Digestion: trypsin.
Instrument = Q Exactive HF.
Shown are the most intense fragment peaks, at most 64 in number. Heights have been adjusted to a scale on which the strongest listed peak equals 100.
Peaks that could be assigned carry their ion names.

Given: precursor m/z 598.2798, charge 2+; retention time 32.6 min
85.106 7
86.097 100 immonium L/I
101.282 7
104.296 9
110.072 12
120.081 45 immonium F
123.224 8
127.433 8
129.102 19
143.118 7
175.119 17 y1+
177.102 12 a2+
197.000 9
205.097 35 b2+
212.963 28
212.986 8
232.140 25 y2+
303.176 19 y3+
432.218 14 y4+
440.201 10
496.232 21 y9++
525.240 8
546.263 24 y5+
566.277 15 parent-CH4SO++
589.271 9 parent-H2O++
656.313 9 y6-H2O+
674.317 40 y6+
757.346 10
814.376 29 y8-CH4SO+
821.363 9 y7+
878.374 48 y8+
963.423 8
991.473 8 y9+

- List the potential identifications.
  FGLGM[+15.9949]QNEAGR (prob. 0.99)

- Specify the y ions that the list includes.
  y1, y2, y3, y4, y5, y6, y7, y8 and y9.

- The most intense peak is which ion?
  m/z 86.097 is due to immonium L/I, that is, the immonium ion of leucine or isoleucine.

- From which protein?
  Craniofacial development protein 2 (CFDP2, O02751), residues 399 to 409.